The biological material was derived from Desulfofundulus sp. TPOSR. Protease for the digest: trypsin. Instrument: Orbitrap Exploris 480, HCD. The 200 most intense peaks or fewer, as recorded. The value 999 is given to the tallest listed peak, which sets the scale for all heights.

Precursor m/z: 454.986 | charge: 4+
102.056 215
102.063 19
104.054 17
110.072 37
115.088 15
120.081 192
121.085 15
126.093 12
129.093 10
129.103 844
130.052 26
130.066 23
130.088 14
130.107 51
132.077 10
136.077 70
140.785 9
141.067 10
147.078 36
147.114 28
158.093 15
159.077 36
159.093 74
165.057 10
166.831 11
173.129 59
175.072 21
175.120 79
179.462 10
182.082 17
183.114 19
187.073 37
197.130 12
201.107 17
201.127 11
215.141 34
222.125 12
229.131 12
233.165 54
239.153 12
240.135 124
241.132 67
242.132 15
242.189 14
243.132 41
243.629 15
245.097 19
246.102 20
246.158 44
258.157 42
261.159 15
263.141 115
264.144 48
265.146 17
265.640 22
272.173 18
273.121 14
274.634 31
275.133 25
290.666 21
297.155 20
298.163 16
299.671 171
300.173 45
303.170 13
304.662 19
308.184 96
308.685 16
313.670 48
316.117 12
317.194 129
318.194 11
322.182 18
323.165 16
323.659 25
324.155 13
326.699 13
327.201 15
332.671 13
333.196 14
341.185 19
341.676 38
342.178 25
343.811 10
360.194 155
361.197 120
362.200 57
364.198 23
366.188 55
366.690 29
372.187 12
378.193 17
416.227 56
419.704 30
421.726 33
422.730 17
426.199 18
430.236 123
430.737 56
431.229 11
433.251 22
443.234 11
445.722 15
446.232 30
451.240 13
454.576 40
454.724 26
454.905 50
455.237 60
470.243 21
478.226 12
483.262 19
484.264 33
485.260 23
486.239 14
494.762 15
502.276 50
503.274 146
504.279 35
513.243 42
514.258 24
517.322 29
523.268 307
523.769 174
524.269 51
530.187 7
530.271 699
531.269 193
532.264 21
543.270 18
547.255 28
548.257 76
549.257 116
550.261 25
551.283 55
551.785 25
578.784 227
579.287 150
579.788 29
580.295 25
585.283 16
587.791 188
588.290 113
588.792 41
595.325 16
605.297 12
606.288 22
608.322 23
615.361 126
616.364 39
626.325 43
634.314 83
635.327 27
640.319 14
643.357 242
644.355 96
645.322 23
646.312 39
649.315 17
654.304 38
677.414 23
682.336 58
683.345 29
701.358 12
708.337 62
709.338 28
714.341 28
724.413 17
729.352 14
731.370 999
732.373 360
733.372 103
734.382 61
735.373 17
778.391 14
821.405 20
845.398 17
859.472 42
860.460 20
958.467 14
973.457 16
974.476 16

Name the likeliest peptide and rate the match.
TRTGNLEGEKPMWAAR [0.99]

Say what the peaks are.
y1	175.12
y2	246.16
y3	317.19
y4	503.27
y5	634.31
y6	731.37
y6²⁺	366.19
y7	859.47
y7²⁺	430.24
y8²⁺	494.76
y9²⁺	523.27
y10²⁺	587.79
y12²⁺	701.36
b2	258.16
b4	416.23
b5	530.27
b5²⁺	265.64
b6	643.36
b6²⁺	322.18
b9	958.47
y1-NH3	158.09
y2-NH3	229.13
y4-NH3²⁺	243.63
y6-NH3	714.34
y7-NH3²⁺	421.73
y9-H2O²⁺	514.26
y10-H2O²⁺	578.78
y11-H2O²⁺	635.33
b2-NH3	241.13
b5-NH3	513.24
b6-NH3	626.33
b6-NH3²⁺	313.67
b7-NH3²⁺	378.19
b12-NH3²⁺	649.32
a5	502.28
a6	615.36
internal-TG-H2O	141.07
internal-TG	159.08
internal-EG	187.07
internal-TGN	273.12
internal-EGE	316.12
internal-EKPM	486.24
immonium E	102.06
immonium M	104.05
immonium W	159.09
y3 isotope	318.19
y6²⁺ isotope	366.69
y7²⁺ isotope	430.74
y4 isotope	504.28
y9²⁺ isotope	523.77
y9²⁺ 2nd isotope	524.27
y10-H2O²⁺ isotope	579.29
y10-H2O²⁺ 2nd isotope	579.79
y10²⁺ isotope	588.29
y10²⁺ 2nd isotope	588.79
a6 isotope	616.36
b6 isotope	644.36
y6 isotope	732.37
y6 2nd isotope	733.37
y6 3rd isotope	734.38